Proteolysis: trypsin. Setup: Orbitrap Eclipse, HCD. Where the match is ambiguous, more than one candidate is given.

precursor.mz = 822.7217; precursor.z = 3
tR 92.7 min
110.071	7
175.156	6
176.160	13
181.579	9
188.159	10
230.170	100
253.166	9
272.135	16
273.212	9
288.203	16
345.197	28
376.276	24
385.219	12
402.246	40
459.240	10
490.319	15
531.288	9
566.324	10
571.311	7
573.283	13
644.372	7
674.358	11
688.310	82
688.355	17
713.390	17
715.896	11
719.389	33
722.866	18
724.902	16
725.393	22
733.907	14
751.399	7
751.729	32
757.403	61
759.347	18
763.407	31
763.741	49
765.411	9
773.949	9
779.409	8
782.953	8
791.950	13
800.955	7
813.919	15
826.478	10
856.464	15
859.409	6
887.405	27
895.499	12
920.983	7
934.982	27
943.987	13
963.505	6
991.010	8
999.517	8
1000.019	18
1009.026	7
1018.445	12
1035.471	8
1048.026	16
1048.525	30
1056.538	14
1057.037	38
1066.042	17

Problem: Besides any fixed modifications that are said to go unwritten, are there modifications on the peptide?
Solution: Reportable modification: yes; a TMT 6/10/11-plex tag on the N-terminus, a TMT 6/10/11-plex tag on K8, phosphorylation on S9 and phosphorylation on S11.

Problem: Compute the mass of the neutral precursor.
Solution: Evaluating 3 × (m/z − 1.00728) gives 2465.143 Da.

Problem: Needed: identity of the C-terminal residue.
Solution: Asparagine (N)

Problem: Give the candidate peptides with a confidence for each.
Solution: (tmt)-DNNDAQMK(tmt)S(ph)LS(ph)IELRN
ID confidence: very strong, 99%
Runners-up: nothing close

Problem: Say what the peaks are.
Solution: 402.246: y3; 531.288: y4; 644.372: y5; 345.197: b1; 459.240: b2; 573.283: b3; 688.310: b4; 759.347: b5; 887.405: b6; 1018.445: b7; 688.355: b8++; 272.135: y2-NH3; 385.219: y3-NH3; 713.390: y6-H3PO4; 826.478: y7-H3PO4; 722.866: b9-H3PO4++; 779.409: b10-H3PO4++; 859.409: a6; 230.170: whole tag

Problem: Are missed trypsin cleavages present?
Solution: Count: 2. Location: after K8 and R15.

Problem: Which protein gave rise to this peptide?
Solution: Formate-nitrite transporter (PF3D7_0316600, O77389), residues 294 to 309.

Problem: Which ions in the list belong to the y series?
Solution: y3, y4 and y5.

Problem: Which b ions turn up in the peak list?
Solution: b1, b2, b3, b4, b5, b6, b7 and b8.